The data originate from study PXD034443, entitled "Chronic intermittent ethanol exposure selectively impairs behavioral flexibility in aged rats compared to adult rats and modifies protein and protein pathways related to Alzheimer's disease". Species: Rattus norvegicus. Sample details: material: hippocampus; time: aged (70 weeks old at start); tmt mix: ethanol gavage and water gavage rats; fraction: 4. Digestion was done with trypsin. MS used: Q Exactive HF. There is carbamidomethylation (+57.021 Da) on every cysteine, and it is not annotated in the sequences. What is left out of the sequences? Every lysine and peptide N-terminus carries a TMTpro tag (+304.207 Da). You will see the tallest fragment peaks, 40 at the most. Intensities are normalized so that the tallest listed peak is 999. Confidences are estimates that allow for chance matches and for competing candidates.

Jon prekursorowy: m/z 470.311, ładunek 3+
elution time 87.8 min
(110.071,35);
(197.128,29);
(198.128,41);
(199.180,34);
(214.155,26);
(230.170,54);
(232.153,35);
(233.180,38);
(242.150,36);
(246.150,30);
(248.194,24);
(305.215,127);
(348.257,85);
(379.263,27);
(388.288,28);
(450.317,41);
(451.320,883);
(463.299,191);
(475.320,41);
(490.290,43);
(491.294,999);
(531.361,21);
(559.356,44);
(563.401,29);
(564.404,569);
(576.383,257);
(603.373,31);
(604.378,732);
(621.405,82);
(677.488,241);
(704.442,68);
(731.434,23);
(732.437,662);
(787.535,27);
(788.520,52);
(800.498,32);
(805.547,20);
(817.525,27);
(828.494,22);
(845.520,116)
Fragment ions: 451.320 y1 +K, 564.404 y2 +L, 677.488 y3 +L, 805.547 y5 +AG, 491.294 b1 +W, 604.378 b2 +L, 732.437 b4 +AG, 845.520 b5 +L, 788.520 y5-NH3, 463.299 a1, 576.383 a2, 704.442 a4, 817.525 a5, 242.150 internal LAG, 305.215 intact tag
Matches:
1. WLAGLLK [about even, 50%]
2. WIAGIIK [about even, 50%]
The sequence fits with Ile and with Leu.
Measured neutral mass: 1407.911 Da